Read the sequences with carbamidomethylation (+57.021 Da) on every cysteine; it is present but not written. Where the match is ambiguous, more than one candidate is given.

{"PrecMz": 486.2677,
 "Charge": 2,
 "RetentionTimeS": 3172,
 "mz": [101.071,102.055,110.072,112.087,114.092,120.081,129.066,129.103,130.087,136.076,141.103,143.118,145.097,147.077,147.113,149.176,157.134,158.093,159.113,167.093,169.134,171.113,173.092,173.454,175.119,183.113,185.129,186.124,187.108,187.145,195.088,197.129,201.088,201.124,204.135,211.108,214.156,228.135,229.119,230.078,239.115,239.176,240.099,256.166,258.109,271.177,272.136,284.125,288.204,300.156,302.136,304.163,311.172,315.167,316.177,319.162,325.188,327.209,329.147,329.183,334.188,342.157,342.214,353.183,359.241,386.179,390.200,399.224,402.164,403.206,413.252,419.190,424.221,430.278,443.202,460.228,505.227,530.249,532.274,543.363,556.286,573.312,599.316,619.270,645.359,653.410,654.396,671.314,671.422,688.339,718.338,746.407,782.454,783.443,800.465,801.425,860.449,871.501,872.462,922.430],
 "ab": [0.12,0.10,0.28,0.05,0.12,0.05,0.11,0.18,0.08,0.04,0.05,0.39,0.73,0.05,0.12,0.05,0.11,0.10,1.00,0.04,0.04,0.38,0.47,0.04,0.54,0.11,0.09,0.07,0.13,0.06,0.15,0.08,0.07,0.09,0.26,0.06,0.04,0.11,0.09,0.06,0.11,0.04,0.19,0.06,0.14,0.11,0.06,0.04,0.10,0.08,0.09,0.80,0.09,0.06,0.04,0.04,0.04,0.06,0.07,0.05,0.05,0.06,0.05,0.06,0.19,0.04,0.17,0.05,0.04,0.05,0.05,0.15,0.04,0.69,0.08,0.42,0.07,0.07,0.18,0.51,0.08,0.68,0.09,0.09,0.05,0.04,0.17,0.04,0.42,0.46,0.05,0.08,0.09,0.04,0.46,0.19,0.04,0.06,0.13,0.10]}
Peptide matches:
  VALDIGNNR: 99%
PTMs: none
Formula: C40H70N14O14
Mass error: +1.3 ppm
Intensity explained: 25%
Protein: Cell division protein FtsA (ftsA, D5RBA7)
Residues: 9-17
Protein's organism: Fusobacterium nucleatum
Observed mass: 970.521 Da
Fragment assignments:
mz,ion
175.12,y1
403.21,y3
460.23,y4
573.31,y5
688.34,y6
801.43,y7
872.46,y8
171.11,b2
399.22,b4
158.09,y1-NH3
272.14,y2-NH3
386.18,y3-NH3
443.20,y4-NH3
556.29,y5-NH3
671.31,y6-NH3
143.12,a2
300.16,internal ALD
112.09,imm(R-NH3)
Probably mixed in: TAEQIAALR, 2+, precursor 486.78. Ions: b2 173.09, y2 288.20, b3 302.14, y3 359.24, y4 430.28, y5 543.36, y6 671.42, y7 800.47, y8 871.50

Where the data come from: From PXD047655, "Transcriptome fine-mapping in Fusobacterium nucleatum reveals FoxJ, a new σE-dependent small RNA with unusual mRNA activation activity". The sample derives from Fusobacterium nucleatum subsp. nucleatum ATCC 23726. Experimental condition: strain: ATCC 23726; material: cells; genome: NZ_CP028109.1. Cleaved with trypsin. Acquisition details: instrument Orbitrap Fusion, fragmentation HCD.